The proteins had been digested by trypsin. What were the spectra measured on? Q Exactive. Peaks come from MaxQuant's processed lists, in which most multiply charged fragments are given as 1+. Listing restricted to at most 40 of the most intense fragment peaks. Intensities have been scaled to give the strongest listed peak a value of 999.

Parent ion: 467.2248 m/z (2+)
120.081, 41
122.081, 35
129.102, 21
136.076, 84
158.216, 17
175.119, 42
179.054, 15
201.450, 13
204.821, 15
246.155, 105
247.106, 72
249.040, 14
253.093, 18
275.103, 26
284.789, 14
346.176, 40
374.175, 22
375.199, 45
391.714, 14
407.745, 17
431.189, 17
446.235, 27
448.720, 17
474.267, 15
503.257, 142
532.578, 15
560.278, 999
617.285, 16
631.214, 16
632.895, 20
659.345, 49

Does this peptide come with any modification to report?
Yes - acetylation on the N-terminus and oxidation on M1.

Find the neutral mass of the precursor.
Using (m/z − 1.00728) × 2, the mass is 932.435 Da.

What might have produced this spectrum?
  (ac)-M(ox)AAVGAEAR: 99%

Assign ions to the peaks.
y(1) = 175.119, y(2) = 246.155, y(3) = 375.199, y(4) = 446.235, y(5) = 503.257

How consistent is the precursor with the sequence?
The computed m/z is 467.2266; the error is therefore -3.8 ppm.

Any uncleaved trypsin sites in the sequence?
Missed cleavages: none.